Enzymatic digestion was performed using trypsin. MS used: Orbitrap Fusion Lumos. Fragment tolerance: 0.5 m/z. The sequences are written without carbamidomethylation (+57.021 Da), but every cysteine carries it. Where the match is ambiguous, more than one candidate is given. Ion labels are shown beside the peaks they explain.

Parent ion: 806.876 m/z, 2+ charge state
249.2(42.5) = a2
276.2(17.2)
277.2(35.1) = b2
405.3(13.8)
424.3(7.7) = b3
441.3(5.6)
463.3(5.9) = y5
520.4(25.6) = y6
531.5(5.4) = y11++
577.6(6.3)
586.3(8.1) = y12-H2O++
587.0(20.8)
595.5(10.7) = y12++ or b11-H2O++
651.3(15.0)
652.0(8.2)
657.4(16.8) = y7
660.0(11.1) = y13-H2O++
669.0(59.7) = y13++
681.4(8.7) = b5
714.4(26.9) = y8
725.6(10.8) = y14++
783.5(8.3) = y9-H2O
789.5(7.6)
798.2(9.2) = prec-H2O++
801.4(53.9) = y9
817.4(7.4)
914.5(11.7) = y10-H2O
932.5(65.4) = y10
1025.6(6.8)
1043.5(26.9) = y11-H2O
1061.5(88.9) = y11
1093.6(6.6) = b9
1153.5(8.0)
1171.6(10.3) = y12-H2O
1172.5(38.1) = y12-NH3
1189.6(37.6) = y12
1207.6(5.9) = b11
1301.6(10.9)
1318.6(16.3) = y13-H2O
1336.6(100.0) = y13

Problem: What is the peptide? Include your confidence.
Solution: YIFQEMSGHGGTTGK
Confidence in the match: 99%

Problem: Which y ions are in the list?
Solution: y5, y6, y7, y8, y9, y10, y11, y12, y13 and y14.